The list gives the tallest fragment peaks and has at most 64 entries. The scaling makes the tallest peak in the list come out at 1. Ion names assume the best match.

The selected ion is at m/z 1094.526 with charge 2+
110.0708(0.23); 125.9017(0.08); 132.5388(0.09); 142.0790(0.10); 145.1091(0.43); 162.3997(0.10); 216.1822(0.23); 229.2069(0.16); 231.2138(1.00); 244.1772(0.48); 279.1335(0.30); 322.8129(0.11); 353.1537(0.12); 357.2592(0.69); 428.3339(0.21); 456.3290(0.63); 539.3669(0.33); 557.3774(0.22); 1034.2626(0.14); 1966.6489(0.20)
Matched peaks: 279.1335 (y2 +PY); 244.1772 (b1 +(+144.10)-V); 357.2592 (b2 +L); 456.3290 (b3 +V); 557.3774 (b4 +T); 539.3669 (b4-18); 216.1822 (a1); 428.3339 (a3); 353.1537 (int. HNT); 110.0708 (immonium H); 145.1091 (tag ion)
Match: (+144.10)-VLVTPGHC(+45.99)NVM(+15.99)TVHNTPY
Assignment confidence: 85%
Share of listed intensity explained: 66%
Bond coverage: 5 of 17
Precursor neutral mass: 2187.037 Da
Cleavage: one end was not made by the enzyme
Residues whose order the peaks leave open: P5-T16, P17-Y18

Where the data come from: Organisms in this study: Triticum aestivum and Triticum turgidum subsp. durum. Sample details: material: wholemeal flour (grain); extract: total extractable protein (50% 1-propanol, Tris-HCl, DTT), tryptic peptides; itraq mix: control cultivar (114, 116) and ATI-silenced line (115, 117). Protein cleavage by trypsin. For these measurements the instrument was Q Exactive HF.